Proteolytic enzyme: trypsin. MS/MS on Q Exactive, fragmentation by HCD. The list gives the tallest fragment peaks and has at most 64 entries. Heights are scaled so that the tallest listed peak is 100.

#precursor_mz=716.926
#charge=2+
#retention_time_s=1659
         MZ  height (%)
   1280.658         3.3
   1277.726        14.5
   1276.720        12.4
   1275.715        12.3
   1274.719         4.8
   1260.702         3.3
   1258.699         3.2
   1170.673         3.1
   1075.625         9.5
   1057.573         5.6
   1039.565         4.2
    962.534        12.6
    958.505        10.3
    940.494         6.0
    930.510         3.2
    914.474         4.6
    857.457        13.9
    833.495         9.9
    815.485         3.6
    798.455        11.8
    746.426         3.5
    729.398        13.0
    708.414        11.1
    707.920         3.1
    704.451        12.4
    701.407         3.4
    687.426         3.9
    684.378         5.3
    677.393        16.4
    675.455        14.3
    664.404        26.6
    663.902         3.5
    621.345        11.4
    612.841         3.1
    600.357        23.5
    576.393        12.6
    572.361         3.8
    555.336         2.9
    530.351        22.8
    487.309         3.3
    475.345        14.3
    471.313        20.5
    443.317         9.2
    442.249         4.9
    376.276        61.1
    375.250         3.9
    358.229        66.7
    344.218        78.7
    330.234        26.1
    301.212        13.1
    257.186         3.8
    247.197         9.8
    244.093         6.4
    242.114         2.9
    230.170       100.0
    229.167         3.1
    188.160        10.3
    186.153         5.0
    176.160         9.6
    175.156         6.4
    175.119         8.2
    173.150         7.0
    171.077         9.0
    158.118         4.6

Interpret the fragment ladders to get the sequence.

With m/z 716.926 and charge 2+, the precursor has a neutral mass of 1431.837 Da.

For the y series, read from the C-terminus and start from water plus a proton (19.018):
y1 376.276: +357.258 = K(+229.16)
y2 475.345: +99.069 = V
y3 576.393: +101.048 = T
y4 704.451: +128.058 = Q
y5 833.495: +129.044 = E
y6 962.534: +129.039 = E
y7 1075.625: +113.091 = L/I
Remaining mass between the last y ion and MH+: 357.22 = Q with the terminal +229.16

The b series goes from the N-terminus, and its starting value is a proton (1.007):
b1 358.229: +357.222 = Q with the terminal +229.16
b2 471.313: +113.084 = L/I
b3 600.357: +129.044 = E
b4 729.398: +129.041 = E
b5 857.457: +128.059 = Q
b6 958.505: +101.048 = T
b7 1057.573: +99.068 = V
Remainder from the last b ion to MH+ minus water: 357.26 = K(+229.16)

Record: peptide (+229.16)-QIEEQTVK(+229.16), matched; mass 1431.834 Da, calculated. The mass differences alone cannot distinguish L from I.

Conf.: very high, 99%
Identified fragments:
376.276,y1 +K(+229.16)
475.345,y2 +V
576.393,y3 +T
704.451,y4 +Q
833.495,y5 +E
962.534,y6 +E
1075.625,y7 +I
358.229,b1 +(+229.16)-Q
471.313,b2 +I
600.357,b3 +E
729.398,b4 +E
857.457,b5 +Q
958.505,b6 +T
1057.573,b7 +V
687.426,y4-NH3
344.218,y4-NH3^2
815.485,y5-H2O
940.494,b6-H2O
1039.565,b7-H2O
330.234,a1
443.317,a2
572.361,a3
701.407,a4
930.510,a6
707.920,parent-H2O^2
708.414,parent-NH3^2
230.170,intact tag